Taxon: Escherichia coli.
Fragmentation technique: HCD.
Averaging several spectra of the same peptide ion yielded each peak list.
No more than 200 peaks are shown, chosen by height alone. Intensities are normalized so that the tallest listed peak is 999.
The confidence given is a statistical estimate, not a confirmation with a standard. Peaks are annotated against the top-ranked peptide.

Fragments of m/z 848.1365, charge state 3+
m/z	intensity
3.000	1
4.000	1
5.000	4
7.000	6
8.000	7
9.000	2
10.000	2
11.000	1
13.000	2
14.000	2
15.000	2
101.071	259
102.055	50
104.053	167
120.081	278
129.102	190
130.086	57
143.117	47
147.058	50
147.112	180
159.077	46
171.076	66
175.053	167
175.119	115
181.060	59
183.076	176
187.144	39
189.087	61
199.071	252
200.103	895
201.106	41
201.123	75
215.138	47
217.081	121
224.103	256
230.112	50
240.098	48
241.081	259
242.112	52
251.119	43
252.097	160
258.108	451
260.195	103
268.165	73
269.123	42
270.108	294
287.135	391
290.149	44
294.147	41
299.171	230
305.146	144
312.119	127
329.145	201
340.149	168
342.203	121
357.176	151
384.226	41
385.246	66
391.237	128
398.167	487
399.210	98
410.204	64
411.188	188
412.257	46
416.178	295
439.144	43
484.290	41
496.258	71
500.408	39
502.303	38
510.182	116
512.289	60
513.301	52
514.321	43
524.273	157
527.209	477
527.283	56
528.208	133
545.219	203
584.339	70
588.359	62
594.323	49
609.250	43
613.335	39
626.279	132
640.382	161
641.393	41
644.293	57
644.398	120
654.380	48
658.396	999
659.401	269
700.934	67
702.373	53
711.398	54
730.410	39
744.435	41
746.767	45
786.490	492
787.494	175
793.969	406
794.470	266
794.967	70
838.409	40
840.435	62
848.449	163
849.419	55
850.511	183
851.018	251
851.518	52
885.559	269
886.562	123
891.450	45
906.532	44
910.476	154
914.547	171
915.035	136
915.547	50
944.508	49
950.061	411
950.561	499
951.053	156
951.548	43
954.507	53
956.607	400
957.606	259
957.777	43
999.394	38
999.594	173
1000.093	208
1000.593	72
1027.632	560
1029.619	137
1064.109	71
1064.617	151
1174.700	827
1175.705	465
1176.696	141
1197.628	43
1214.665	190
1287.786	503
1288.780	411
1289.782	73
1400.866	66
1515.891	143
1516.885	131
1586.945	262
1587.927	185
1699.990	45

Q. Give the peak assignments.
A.
101.071  immonium Q
102.055  a1
104.053  immonium M
120.081  immonium F
129.102  y1-18
130.086  y1-17
147.112  y1
159.077  internal-SA
189.087  a2
199.071  b2-18
200.103  internal-AQ
201.106  internal-AQ M+1
217.081  b2
230.112  internal-QE-28
240.098  internal-QE-18
258.108  internal-QE
260.195  y2
268.165  internal-PGI
269.123  internal-SAQ-18
270.108  b3-18
287.135  internal-SAQ
290.149  internal-FAA
299.171  internal-VAQ
329.145  internal-AQE
342.203  internal-DII
357.176  internal-QEV
384.226  internal-AQIA
391.237  y3
398.167  b4-18
399.210  internal-PGIM
412.257  internal-VAQI
416.178  b4
512.289  internal-PGIMI
514.321  y10^2+
527.209  b5-18
528.208  b5-18 M+1
545.219  b5
626.279  b6-18
644.293  b6
644.398  y12^2+
658.396  y6
659.401  y6 M+1
700.934  y13^2+
786.490  y7
787.494  y7 M+1
793.969  y15^2+
794.470  y15^2+ M+1
794.967  y15^2+ M+2
850.511  y16^2+
851.018  y16^2+ M+1
851.518  y16^2+ M+2
885.559  y8
886.562  y8 M+1
914.547  y17^2+
915.035  y17^2+ M+1
915.547  y17^2+ M+2
950.061  y18^2+
950.561  y18^2+ M+1
951.053  y18^2+ M+2
951.548  y18^2+ M+3
999.594  y19^2+
1000.093  y19^2+ M+1
1000.593  y19^2+ M+2
1027.632  y10
1064.109  y20^2+
1064.617  y20^2+ M+1
1174.700  y11
1175.705  y11 M+1
1176.696  y11 M+2
1287.786  y12
1288.780  y12 M+1
1289.782  y12 M+2
1400.866  y13
1515.891  y14
1516.885  y14 M+1
1586.945  y15
1587.927  y15 M+1

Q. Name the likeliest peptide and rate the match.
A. {"ESAQEVAQIADIIFAAVKPGIMIK": "confident"}

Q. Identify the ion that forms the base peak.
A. The signal at m/z 658.396 corresponds to y6, namely the last 6 residues (PGIMIK), charge 1+.

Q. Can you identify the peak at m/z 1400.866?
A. Peak m/z 1400.866 -> y13: the last 13 residues (IIFAAVKPGIMIK), charge 1+.